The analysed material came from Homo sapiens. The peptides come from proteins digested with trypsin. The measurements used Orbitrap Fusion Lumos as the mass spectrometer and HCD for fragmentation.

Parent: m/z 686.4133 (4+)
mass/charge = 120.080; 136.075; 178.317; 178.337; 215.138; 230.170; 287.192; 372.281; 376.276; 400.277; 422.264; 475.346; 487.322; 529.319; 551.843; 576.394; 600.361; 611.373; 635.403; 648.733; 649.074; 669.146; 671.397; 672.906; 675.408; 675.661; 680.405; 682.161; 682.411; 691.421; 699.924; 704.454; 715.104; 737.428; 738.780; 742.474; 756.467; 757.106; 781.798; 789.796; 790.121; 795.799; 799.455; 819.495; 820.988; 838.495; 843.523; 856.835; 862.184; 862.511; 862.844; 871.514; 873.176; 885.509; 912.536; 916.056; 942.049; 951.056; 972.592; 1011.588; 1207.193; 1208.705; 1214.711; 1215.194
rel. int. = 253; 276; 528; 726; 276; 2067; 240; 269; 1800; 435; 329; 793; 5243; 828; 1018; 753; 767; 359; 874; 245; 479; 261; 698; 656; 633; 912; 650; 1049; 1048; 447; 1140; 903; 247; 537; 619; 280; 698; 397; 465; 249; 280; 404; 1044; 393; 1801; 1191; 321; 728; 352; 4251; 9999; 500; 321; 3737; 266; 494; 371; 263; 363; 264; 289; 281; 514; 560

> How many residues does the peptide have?
Number of residues: 18.

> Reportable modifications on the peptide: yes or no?
Yes, it is modified: a TMT 6/10/11-plex tag on the N-terminus, a TMT 6/10/11-plex tag on K8 and a TMT 6/10/11-plex tag on K18.

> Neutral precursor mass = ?
Take the m/z, subtract 1.00728, multiply what remains by 4, and you get 2741.624 Da.

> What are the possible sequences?
[TMT6plex]-GLEAAQIK[TMT6plex]ELEELRQTVK[TMT6plex]
Assignment confidence: 99%

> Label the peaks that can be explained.
y6^2 = 487.322; b12^2 = 885.509; whole tag = 230.170; b11^2 = 820.988; y1 = 376.276; b9^2 = 699.924; prec-17^4 = 682.161; prec-17^4 M+1 = 682.411; b6 = 799.455; y7^2 = 551.843; y4 = 704.454; b8^2 = 635.403; b3 = 529.319; y2 = 475.346; b4 = 600.361; y3 = 576.394; b5 = 671.397; b10^2 = 756.467; y9^2 = 672.906; b14^3 = 680.405; y15^3 = 738.780; y10^2 = 737.428; y8-17 = 1214.711; y11^2 = 916.056; y12^3 M+1 = 649.074; y16^3 = 781.798; y13^3 = 691.421; b2 = 400.277; y17^3 = 819.495; b13^2 = 942.049; y12^2 = 972.592; y5-17^2 = 422.264; y5-17 = 843.523; a2 = 372.281; b7 = 912.536; b14-17^2 = 1011.588; b17^3 = 789.796; y14^3 = 715.104; y12^3 = 648.733; b1 = 287.192

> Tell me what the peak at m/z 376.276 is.
m/z 376.276 is y1: the last residue (K), charge 1+.

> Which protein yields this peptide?
Nuclear mitotic apparatus protein 1 (NUMA1, Q14980), residues 1071 to 1088.

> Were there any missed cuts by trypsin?
The count is 2, after K8 and R14.

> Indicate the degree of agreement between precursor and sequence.
m/z (calc) = 686.4138; error = -0.7 ppm.